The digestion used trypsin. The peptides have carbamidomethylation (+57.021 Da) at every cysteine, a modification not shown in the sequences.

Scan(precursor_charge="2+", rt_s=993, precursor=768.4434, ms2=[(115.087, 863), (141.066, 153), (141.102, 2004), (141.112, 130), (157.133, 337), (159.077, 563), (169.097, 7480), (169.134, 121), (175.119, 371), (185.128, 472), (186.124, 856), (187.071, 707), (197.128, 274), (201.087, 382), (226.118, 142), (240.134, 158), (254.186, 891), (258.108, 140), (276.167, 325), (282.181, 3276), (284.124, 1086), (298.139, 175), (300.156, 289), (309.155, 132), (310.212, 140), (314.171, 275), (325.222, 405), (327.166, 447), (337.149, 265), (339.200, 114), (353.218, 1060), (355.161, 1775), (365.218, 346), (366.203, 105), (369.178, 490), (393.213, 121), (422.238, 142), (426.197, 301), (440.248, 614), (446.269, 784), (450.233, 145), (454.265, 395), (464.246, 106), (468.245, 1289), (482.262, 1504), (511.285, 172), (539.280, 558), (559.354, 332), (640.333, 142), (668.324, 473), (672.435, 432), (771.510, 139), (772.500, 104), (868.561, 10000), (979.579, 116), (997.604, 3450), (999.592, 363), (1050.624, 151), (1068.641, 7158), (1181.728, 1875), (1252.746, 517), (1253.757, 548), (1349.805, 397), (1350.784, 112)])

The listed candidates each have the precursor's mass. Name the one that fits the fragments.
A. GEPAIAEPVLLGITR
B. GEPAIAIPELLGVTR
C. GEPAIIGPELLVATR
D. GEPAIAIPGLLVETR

Which one? A, GEPAIAEPVLLGITR.

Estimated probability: 0.99
Labelled peaks: 141.10 = PA-CO internal; 157.13 = AI-CO internal; 159.08 = a2; 169.10 = PA internal; 169.13 = PV-CO internal; 175.12 = y1; 185.13 = AI internal; 187.07 = b2; 197.13 = PV internal; 201.09 = AE internal; 276.17 = y2; 282.18 = PAI internal; 284.12 = b3; 298.14 = EPA internal; 310.21 = PVL internal; 314.17 = IAE internal; 327.17 = a4; 337.15 = b4-H2O; 353.22 = PAIA internal; 355.16 = b4; 440.25 = a5; 446.27 = y4; 450.23 = b5-H2O; 468.25 = b5; 482.26 = PAIAE internal; 511.29 = a6; 539.28 = b6; 559.35 = y5; 640.33 = a7; 668.32 = b7; 672.44 = y6; 771.51 = y7; 772.50 = y7+i; 868.56 = y8; 997.60 = y9; 1050.62 = y10-H2O; 1068.64 = y10; 1181.73 = y11; 1349.81 = y13